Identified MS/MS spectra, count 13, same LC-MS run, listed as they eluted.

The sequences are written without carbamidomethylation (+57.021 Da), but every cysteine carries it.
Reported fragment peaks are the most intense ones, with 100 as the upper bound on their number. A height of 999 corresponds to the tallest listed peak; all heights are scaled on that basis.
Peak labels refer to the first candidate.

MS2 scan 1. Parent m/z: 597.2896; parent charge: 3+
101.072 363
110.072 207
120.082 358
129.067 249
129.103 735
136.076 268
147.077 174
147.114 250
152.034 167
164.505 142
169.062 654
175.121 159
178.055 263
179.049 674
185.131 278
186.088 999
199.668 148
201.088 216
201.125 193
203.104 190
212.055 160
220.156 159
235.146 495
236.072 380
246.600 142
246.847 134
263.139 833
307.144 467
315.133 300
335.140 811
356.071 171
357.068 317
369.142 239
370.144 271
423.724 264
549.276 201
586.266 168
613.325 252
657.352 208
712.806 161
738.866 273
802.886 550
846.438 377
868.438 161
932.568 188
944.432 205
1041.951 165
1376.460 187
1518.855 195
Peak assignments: 147.11 y1 | 307.14 y2 | 846.44 y7 | 423.72 y7^2+ | 613.33 y10^2+ | 802.89 y13^2+ | 186.09 b2 | 315.13 b3 | 944.43 b8 | 129.10 y1-H2O | 169.06 b2-NH3 | 101.07 immonium Q | 110.07 immonium H | 136.08 immonium Y
Putative peptide: GQEYSHNKPTEIVCK
Reliability: 90%
Other candidates: n/a

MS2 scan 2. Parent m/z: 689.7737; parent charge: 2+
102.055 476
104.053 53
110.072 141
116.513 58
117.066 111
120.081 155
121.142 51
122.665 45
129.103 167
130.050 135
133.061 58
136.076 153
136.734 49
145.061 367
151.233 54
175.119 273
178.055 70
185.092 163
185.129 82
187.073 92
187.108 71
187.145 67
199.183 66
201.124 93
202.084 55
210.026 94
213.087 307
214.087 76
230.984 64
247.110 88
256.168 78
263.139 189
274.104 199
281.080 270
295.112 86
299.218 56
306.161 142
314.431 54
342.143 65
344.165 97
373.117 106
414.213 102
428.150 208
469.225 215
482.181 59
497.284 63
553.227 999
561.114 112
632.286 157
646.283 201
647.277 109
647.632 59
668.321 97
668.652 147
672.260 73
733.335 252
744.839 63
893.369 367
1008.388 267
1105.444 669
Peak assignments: 175.12 y1 | 306.16 y2 | 469.23 y3 | 632.29 y4 | 733.34 y5 | 893.37 y6 | 1008.39 y7 | 1105.44 y8 | 553.23 y8^2+ | 145.06 b2 | 274.10 b3 | 117.07 a2 | 185.09 int(PD-CO) | 187.07 int(GE) | 213.09 int(PD) | 295.11 int(YM) | 373.12 int(PDC) | 102.06 immonium E | 104.05 immonium M | 136.08 immonium Y
Putative peptide: SGEPDCTYYMR
Reliability: 99%
Other candidates: n/a

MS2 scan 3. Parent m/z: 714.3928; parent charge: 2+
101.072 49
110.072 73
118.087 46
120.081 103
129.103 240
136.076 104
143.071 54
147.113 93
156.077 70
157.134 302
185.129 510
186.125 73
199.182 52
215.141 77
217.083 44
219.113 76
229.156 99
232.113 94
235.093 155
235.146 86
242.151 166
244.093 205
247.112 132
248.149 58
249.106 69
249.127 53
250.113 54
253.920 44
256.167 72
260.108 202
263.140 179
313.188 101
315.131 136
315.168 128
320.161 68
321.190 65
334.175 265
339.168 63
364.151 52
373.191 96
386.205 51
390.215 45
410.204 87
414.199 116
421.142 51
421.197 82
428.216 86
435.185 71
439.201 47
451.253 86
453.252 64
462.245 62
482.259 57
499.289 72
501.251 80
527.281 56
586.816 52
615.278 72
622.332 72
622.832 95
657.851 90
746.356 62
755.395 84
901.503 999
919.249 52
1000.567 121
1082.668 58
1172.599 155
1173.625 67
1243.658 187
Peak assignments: 147.11 y1 | 901.50 y8 | 451.25 y8^2+ | 1000.57 y9 | 586.82 y11^2+ | 1243.66 y12 | 622.33 y12^2+ | 657.85 y13^2+ | 185.13 b2 | 256.17 b3 | 313.19 b4 | 428.22 b5 | 527.28 b6 | 129.10 y1-H2O | 410.20 b5-H2O | 157.13 a2 | 499.29 a6 | 244.09 int(AGD) | 315.13 int(AAGD) | 315.17 int(EGK) | 622.83 y12^2+ isotope
Putative peptide: IAAGDVPETIEGKK
Reliability: 99%
Other candidates: n/a

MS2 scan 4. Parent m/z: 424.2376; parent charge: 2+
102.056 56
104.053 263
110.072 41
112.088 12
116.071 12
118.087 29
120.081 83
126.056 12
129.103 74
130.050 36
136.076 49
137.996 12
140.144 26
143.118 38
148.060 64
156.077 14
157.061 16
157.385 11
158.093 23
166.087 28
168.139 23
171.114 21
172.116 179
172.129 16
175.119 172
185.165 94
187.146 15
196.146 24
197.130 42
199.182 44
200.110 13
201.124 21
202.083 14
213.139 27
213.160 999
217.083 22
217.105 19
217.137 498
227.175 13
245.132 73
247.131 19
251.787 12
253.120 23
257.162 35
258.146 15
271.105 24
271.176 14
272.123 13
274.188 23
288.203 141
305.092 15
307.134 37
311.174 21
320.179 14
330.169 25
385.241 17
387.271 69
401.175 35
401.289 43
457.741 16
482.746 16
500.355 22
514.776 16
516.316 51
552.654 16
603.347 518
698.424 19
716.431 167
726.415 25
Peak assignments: 175.12 y1 | 274.19 y2 | 387.27 y3 | 516.32 y4 | 603.35 y5 | 716.43 y6 | 245.13 b2 | 158.09 y1-NH3 | 257.16 y2-NH3 | 698.42 y6-H2O | 217.14 a2 | 185.17 int(LV-CO) | 201.12 int(LS) | 213.16 int(LV) | 217.08 int(SE) | 330.17 int(LSE) | 102.06 immonium E | 104.05 immonium M | 112.09 immonium R-NH3
Putative peptide: MLSELVR
Reliability: 99%
Other candidates: n/a

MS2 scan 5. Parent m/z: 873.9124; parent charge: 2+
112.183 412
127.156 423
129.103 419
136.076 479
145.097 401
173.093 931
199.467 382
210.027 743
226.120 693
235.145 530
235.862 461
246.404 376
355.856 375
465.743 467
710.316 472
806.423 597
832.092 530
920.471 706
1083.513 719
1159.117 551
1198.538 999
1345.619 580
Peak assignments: 806.42 y8 | 920.47 y9 | 1083.51 y10 | 1198.54 y11 | 1345.62 y12 | 173.09 b2 | 129.10 y1-H2O | 226.12 b3-H2O | 145.10 a2 | 136.08 immonium Y
Putative peptide: ATATGFDYNTTGEGTIK
Reliability: 90%
Other candidates: n/a

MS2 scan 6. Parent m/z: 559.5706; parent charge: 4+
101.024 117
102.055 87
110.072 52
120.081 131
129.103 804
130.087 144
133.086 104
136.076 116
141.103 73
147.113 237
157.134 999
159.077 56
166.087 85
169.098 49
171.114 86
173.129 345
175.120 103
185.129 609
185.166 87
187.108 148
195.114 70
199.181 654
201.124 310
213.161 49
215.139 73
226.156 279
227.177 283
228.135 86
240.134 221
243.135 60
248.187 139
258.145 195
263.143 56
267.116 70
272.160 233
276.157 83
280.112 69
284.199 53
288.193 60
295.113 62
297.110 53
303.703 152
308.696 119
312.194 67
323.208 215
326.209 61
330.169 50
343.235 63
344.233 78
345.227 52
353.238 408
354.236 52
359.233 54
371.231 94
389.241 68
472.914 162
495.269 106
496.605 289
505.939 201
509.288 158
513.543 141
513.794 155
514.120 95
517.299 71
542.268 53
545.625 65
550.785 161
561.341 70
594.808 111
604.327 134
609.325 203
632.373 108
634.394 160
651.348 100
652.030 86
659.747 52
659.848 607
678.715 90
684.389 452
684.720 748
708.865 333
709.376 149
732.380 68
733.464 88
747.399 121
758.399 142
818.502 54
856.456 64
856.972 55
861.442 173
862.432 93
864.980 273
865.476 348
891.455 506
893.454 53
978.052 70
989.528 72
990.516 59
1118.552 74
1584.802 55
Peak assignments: 147.11 y1 | 276.16 y2 | 389.24 y3 | 517.30 y5 | 604.33 y6 | 732.38 y7 | 861.44 y8 | 989.53 y9 | 495.27 y9^2+ | 1118.55 y10 | 609.33 y11^2+ | 659.85 y12^2+ | 709.38 y13^2+ | 864.98 y16^2+ | 652.03 y18^3+ | 684.39 y19^3+ | 513.54 y19^4+ | 185.13 b2 | 818.50 b8 | 129.10 y1-H2O | 130.09 y1-NH3 | 258.15 y2-H2O | 371.23 y3-H2O | 550.79 y10-H2O^2+ | 856.46 y16-NH3^2+ | 157.13 a2 | 312.19 int(PTL) | 323.21 int(PPK) | 330.17 int(TVE) | 634.39 int(PPKPTL) | 102.06 immonium E | 513.79 y19^4+ isotope | 684.72 y19^3+ isotope | 865.48 y16^2+ isotope
Putative peptide: LAPPKPTLVTVEKEQSGALEK
Reliability: 99%
Other candidates: n/a

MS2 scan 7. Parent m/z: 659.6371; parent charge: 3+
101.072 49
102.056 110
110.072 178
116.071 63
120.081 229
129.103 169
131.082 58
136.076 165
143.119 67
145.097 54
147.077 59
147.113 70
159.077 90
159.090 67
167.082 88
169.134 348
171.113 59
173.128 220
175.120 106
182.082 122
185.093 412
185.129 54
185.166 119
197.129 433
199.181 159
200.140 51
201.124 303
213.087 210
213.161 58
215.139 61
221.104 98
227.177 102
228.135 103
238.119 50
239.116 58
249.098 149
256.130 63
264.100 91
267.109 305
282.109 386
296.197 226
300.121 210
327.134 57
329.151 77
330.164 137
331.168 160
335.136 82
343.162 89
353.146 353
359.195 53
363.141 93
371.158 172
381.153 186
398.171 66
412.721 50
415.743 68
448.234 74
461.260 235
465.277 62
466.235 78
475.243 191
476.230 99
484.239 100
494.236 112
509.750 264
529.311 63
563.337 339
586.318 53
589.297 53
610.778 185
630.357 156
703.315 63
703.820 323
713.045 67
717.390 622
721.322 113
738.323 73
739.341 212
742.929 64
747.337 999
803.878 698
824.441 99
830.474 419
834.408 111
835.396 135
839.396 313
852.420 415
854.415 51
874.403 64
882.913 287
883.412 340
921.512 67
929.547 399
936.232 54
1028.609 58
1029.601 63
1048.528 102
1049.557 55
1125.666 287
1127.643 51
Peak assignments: 175.12 y1 | 509.75 y8^2+ | 610.78 y10^2+ | 703.82 y11^2+ | 747.34 y12^2+ | 803.88 y13^2+ | 839.40 y14^2+ | 882.91 y15^2+ | 213.09 b2 | 300.12 b3 | 371.16 b4 | 484.24 b5 | 738.32 y12-H2O^2+ | 874.40 y15-NH3^2+ | 282.11 b3-H2O | 353.15 b4-H2O | 466.24 b5-H2O | 739.34 b7-H2O | 185.09 a2 | 343.16 a4 | 238.12 int(PSA-H2O) | 256.13 int(PSA) | 359.20 int(SALS) | 102.06 immonium E | 159.09 immonium W | 883.41 y15^2+ isotope
Putative peptide: DPSALSWSDVEEERSNR
Reliability: 99%
Other candidates: n/a
Likely interfering peptide: EHNITSGIPVVISTERPK/3 at m/z 659.70, with 147.11 y1 | 267.11 b2 | 381.15 b3 | 494.24 b4 | 529.31 y4 | 630.36 y5 | 717.39 y6 | 830.47 y7 | 852.42 b8 | 929.55 y8 | 1028.61 y9 | 1125.67 y10

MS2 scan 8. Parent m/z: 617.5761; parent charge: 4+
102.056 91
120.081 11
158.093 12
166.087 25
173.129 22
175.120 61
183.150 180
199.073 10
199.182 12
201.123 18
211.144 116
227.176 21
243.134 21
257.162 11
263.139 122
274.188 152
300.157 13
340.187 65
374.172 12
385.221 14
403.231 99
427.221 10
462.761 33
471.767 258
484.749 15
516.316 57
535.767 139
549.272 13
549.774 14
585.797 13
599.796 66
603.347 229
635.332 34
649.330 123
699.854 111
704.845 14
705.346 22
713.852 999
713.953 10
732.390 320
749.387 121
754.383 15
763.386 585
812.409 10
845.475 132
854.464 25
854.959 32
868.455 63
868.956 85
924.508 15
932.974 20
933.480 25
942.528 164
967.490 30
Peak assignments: 175.12 y1 | 274.19 y2 | 403.23 y3 | 516.32 y4 | 603.35 y5 | 732.39 y6 | 845.48 y7 | 942.53 y8 | 471.77 y8^2+ | 201.12 b2 | 535.77 b9^2+ | 599.80 b11^2+ | 649.33 b12^2+ | 713.85 b13^2+ | 763.39 b14^2+ | 932.97 b17^2+ | 158.09 y1-NH3 | 257.16 y2-NH3 | 385.22 y3-H2O | 924.51 y8-H2O | 462.76 y8-H2O^2+ | 754.38 b6-NH3 | 704.85 b13-H2O^2+ | 967.49 b18-H2O^2+ | 173.13 a2 | 183.15 int(PL-CO) | 211.14 int(PL) | 243.13 int(LE) | 300.16 int(AVE) | 340.19 int(PLE) | 427.22 int(PLES) | 102.06 immonium E | 705.35 b13-H2O^2+ isotope | 933.48 b17^2+ isotope
Putative peptide: ISEERRPSDGAVEVPLESIEVR
Reliability: 99%
Other candidates: n/a

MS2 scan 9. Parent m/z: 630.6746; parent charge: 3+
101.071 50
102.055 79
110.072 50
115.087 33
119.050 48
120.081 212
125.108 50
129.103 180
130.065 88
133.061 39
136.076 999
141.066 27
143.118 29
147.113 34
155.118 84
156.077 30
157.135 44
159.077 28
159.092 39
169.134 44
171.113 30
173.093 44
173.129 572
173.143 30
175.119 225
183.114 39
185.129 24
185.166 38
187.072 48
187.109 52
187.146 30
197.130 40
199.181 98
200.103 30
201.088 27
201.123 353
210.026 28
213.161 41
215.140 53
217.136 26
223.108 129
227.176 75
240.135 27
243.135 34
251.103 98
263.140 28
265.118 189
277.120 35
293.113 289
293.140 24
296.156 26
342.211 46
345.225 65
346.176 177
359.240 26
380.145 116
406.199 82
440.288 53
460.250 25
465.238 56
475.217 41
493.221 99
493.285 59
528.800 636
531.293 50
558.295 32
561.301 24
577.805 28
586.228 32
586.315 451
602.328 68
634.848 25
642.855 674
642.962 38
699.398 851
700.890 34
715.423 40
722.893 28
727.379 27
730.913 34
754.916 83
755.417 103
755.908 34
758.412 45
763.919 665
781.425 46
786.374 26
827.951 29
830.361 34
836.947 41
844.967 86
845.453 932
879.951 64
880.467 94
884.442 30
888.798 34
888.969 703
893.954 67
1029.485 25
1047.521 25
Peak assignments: 175.12 y1 | 359.24 y3 | 758.41 y7 | 493.29 y9^2+ | 528.80 y10^2+ | 586.32 y11^2+ | 642.86 y12^2+ | 699.40 y13^2+ | 763.92 y14^2+ | 845.45 y15^2+ | 888.97 y16^2+ | 201.12 b2 | 342.21 y3-NH3 | 577.81 y11-NH3^2+ | 754.92 y14-H2O^2+ | 836.95 y15-NH3^2+ | 879.95 y16-H2O^2+ | 183.11 b2-H2O | 346.18 b3-H2O | 475.22 b4-H2O | 558.30 b10-NH3^2+ | 173.13 a2 | 143.12 int(GI-CO) | 157.14 int(IA-CO) | 159.08 int(DA-CO) | 171.11 int(GI) | 185.13 int(IA) | 187.07 int(DA) | 199.18 int(LI-CO) | 215.14 int(EL-CO) | 223.11 int(SY-CO) | 227.18 int(LI) | 243.14 int(EL) | 251.10 int(SY) | 265.12 int(YE-CO) | 293.11 int(YE) | 380.15 int(SYE) | 406.20 int(YEL) | 102.06 immonium E | 136.08 immonium Y | 755.42 y14-H2O^2+ isotope
Putative peptide: LSYELIDAARDNGIAIR
Reliability: 99%
Other candidates: n/a

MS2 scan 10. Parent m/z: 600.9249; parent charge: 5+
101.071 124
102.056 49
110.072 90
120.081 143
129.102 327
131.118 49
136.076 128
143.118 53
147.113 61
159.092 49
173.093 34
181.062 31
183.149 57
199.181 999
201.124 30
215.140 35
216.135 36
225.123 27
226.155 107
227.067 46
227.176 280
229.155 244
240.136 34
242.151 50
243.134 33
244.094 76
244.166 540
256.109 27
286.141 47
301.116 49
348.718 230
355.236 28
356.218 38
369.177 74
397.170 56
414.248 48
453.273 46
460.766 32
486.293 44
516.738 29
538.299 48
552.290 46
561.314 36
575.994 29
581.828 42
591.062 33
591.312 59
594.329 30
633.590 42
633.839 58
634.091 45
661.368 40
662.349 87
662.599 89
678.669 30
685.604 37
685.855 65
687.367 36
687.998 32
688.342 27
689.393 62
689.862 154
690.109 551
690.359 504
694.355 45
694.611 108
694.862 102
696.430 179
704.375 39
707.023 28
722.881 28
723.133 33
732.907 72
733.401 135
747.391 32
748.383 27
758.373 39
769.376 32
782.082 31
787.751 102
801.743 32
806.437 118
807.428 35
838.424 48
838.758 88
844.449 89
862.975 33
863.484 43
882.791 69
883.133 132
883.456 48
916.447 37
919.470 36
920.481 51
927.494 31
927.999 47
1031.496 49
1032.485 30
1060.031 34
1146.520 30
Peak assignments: 147.11 y1 | 244.17 y2 | 486.29 y4 | 696.43 y6 | 348.72 y6^2+ | 460.77 y8^2+ | 581.83 y10^2+ | 689.39 y12^2+ | 732.91 y13^2+ | 806.44 y14^2+ | 862.98 y15^2+ | 927.49 y16^2+ | 661.37 y17^3+ | 704.38 y18^3+ | 733.40 y19^3+ | 787.75 y20^3+ | 844.45 y22^3+ | 882.79 y23^3+ | 227.18 b2 | 355.24 b3 | 694.36 b18^3+ | 129.10 y1-H2O | 226.16 y2-H2O | 199.18 a2 | 215.14 int(EI-CO) | 216.14 int(SK) | 225.12 int(EI-H2O) | 242.15 int(IQ) | 243.13 int(EI) | 244.09 int(QD) | 286.14 int(DGL) | 301.12 int(QDG) | 356.22 int(ILE) | 453.27 int(PILE) | 101.07 immonium Q | 102.06 immonium E | 110.07 immonium H | 120.08 immonium F | 136.08 immonium Y | 863.48 y15^2+ isotope | 883.13 y23^3+ isotope | 928.00 y16^2+ isotope
Putative peptide: LIQDGLYSEKEIFSSKLESHPILEPK
Reliability: 99%
Other candidates: n/a

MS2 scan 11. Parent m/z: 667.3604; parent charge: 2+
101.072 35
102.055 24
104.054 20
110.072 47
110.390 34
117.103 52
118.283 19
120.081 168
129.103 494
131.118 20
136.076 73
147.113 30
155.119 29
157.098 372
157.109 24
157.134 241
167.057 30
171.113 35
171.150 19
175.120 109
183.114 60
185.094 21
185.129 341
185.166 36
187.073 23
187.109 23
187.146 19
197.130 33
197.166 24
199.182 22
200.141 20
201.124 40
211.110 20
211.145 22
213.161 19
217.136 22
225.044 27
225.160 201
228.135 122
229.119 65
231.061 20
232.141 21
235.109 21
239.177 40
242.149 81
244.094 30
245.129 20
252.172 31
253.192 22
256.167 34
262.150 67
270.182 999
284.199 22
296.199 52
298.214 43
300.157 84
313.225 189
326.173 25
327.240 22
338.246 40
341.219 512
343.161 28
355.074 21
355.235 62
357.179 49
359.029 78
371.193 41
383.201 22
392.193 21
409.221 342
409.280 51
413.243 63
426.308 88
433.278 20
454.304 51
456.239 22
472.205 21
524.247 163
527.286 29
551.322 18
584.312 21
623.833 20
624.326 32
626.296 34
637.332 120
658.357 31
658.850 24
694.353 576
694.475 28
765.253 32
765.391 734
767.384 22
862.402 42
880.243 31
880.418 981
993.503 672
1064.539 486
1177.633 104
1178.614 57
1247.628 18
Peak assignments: 175.12 y1 | 262.15 y2 | 409.22 y3 | 524.25 y4 | 637.33 y5 | 694.35 y6 | 765.39 y7 | 383.20 y7^2+ | 880.42 y8 | 993.50 y9 | 1064.54 y10 | 1177.63 y11 | 157.10 b2 | 270.18 b3 | 341.22 b4 | 454.30 b5 | 157.11 y1-H2O | 392.19 y3-NH3 | 862.40 y8-H2O | 252.17 b3-H2O | 551.32 b6-H2O | 129.10 a2 | 313.23 a4 | 426.31 a5 | 658.36 p-H2O^2+ | 658.85 p-NH3^2+ | 157.13 int(LA-CO) | 171.11 int(GL) | 185.13 int(LA) | 185.17 int(VL-CO) | 187.07 int(DA) | 201.12 int(LD-CO) | 213.16 int(VL) | 229.12 int(LD) | 235.11 int(FS) | 242.15 int(AGL) | 244.09 int(DAG) | 284.20 int(VLA) | 298.21 int(LAL) | 300.16 int(ALD) | 357.18 int(LDAG) | 371.19 int(ALDA) | 413.24 int(LALD) | 120.08 immonium F
Putative peptide: GVLALDAGLDFSR
Reliability: 99%
Other candidates: n/a

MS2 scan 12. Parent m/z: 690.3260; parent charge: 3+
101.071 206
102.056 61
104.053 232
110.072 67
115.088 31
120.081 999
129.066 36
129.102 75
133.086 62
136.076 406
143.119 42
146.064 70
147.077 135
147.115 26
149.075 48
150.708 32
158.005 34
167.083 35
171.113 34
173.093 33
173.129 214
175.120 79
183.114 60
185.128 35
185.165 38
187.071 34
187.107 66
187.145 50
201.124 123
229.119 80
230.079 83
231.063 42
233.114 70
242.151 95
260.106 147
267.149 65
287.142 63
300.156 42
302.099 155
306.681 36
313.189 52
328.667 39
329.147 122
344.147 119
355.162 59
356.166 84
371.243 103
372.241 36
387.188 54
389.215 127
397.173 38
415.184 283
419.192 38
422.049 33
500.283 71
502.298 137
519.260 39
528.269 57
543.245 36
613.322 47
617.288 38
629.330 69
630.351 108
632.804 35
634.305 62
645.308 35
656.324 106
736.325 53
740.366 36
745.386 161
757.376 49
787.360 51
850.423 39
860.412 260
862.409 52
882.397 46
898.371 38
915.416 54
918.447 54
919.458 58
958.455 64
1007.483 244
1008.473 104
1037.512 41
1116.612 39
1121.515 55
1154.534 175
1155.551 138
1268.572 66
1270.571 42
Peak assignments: 175.12 y1 | 371.24 y3 | 500.28 y4 | 629.33 y5 | 757.38 y6 | 958.46 y8 | 1121.52 y9 | 1268.57 y10 | 287.14 b2 | 740.37 y6-NH3 | 356.17 b3-H2O | 146.06 a1 | 329.15 int(VND) | 101.07 immonium Q | 102.06 immonium E | 104.05 immonium M | 120.08 immonium F | 136.08 immonium Y
Putative peptide: [Acetyl]-MLSVNDVFYSNQEEPVR
Reliability: 99%
Other candidates: n/a

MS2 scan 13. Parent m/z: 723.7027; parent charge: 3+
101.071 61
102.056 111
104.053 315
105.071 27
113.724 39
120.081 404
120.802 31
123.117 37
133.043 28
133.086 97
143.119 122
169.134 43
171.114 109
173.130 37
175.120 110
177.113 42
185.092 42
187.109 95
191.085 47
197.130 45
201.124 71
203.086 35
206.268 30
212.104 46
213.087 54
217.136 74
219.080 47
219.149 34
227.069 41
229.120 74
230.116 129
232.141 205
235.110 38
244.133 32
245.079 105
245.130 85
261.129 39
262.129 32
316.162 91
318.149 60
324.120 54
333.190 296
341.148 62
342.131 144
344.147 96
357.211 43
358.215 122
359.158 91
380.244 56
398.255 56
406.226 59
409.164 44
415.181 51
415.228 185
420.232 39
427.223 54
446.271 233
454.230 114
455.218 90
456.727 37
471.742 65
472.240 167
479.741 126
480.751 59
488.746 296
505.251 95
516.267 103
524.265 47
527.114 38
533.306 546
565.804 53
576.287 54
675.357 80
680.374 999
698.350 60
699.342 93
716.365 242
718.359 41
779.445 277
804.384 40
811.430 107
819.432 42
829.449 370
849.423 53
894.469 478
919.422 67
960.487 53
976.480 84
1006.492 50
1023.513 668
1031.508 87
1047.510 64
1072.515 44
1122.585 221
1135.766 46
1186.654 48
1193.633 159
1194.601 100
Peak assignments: 175.12 y1 | 232.14 y2 | 333.19 y3 | 446.27 y4 | 533.31 y5 | 680.37 y6 | 779.45 y7 | 894.47 y8 | 1023.51 y9 | 1122.59 y10 | 1193.63 y11 | 849.42 y15^2+ | 230.12 b2 | 359.16 b3 | 472.24 b4 | 716.37 b6 | 829.45 b7 | 976.48 b8 | 1047.51 b9 | 316.16 y3-NH3 | 1006.49 y9-NH3 | 718.36 y13-H2O^2+ | 212.10 b2-H2O | 213.09 b2-NH3 | 341.15 b3-H2O | 342.13 b3-NH3 | 454.23 b4-H2O | 455.22 b4-NH3 | 698.35 b6-H2O | 699.34 b6-NH3 | 811.43 b7-H2O | 101.07 a1 | 143.12 int(AV-CO) | 171.11 int(AV) | 173.13 int(SI-CO) | 191.09 int(M[Oxidation]A-CO) | 201.12 int(SI) | 217.14 int(PF-CO) | 219.08 int(M[Oxidation]A) | 229.12 int(VE) | 235.11 int(FS) | 245.08 int(ED) | 245.13 int(PF) | 261.13 int(LM[Oxidation]) | 318.15 int(M[Oxidation]AV) | 344.15 int(VED) | 358.22 int(LPF) | 415.18 int(AVED) | 505.25 int(PFLM[Oxidation]) | 576.29 int(PFLM[Oxidation]A) | 675.36 int(PFLM[Oxidation]AV) | 102.06 immonium E | 104.05 immonium M | 120.08 immonium F
Putative peptide: QTELPFLM[Oxidation]AVEDVFSITGR
Reliability: 99%
Other candidates: n/a

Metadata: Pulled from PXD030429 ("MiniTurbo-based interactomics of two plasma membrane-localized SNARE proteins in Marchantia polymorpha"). Organism of origin: Marchantia polymorpha. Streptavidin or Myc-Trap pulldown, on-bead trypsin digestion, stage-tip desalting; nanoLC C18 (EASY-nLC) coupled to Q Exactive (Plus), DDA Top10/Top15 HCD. Protease for the digest: trypsin. How were the spectra acquired? On Q Exactive, using HCD.